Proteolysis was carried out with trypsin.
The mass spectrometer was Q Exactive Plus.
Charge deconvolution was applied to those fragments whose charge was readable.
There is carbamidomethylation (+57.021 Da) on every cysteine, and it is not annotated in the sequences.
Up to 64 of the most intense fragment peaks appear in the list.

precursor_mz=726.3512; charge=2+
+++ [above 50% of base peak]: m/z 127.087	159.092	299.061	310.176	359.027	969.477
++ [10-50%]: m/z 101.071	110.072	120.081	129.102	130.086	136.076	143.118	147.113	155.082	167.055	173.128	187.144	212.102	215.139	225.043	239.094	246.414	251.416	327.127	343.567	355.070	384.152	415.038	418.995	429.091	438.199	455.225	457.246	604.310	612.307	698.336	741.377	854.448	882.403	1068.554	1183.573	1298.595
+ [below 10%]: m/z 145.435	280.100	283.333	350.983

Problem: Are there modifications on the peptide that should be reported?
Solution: No, none.

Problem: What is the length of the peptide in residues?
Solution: It contains 12 residues.

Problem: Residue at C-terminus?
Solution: The residue is lysine (K).

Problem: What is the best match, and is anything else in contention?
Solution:
* GPNDVDLHFFYK	99%

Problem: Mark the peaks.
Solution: 110.072 = imm. H, 120.081 = imm. F, 127.087 = a2, 129.102 = y1-H2O, 130.086 = y1-NH3, 136.076 = imm. Y, 147.113 = y1, 155.082 = b2, 212.102 = int(PN), 310.176 = y2, 384.152 = b4, 457.246 = y3, 604.310 = y4, 741.377 = y5, 854.448 = y6, 969.477 = y7, 1068.554 = y8, 1183.573 = y9

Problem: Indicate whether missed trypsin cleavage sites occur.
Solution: The peptide contains none.

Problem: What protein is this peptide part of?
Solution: Peptidase family M1 (SAMN05444388_101750, A0A1M5H924), residues 301 to 312; it is shared, with other genes numbering 1.

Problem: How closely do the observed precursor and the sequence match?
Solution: theoretical_mz=726.3513; error=-0.2 ppm.